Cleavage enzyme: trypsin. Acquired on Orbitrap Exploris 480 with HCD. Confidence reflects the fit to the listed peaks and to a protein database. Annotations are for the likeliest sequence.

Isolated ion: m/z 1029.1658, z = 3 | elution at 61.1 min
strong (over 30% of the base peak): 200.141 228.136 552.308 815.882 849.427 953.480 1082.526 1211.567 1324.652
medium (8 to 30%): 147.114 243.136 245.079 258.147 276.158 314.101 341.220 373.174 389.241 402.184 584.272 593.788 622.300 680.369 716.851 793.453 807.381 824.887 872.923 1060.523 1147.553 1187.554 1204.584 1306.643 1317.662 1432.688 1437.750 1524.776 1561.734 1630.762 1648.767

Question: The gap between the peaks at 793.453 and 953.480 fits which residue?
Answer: The difference is 160.027, which corresponds to cysteine (C) with carbamidomethylation, residue mass 160.031.

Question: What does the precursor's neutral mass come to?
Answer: Result 3084.476 Da; calc: (m/z − 1.00728) × 3.

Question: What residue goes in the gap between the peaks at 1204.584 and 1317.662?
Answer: The gap comes to 113.078. The residue that fits is leucine or isoleucine (L/I), residue mass 113.084.

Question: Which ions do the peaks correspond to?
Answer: y1 (147.114); a2 (200.141); b2 (228.136); internal LE (243.136); internal DE (245.079); y2-H2O (258.147); y2 (276.158); b3 (341.220); internal SGLD (373.174); y3 (389.241); internal C[Carbamidomethyl]LQ (402.184); y4 (552.308); internal PNSGLD (584.272); b12-H2O++ (593.788); y5 (680.369); b14++ (716.851); y6 (793.453); b16-H2O++ (815.882); b16++ (824.887); b8 (849.427); b17-NH3++ (872.923); y7 (953.480); b10 (1060.523); y8 (1082.526); b11 (1147.553); b12-NH3 (1187.554); b12 (1204.584); y9 (1211.567); y10-H2O (1306.643); b13 (1317.662); y10 (1324.652); b14 (1432.688); y11 (1437.750); y12 (1524.776); b15 (1561.734); b16-H2O (1630.762); b16 (1648.767)

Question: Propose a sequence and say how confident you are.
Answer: NILANHADPNSGLDESILEEC[Carbamidomethyl]LQYLEK
Estimated probability: 0.99

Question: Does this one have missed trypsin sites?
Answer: The peptide contains none.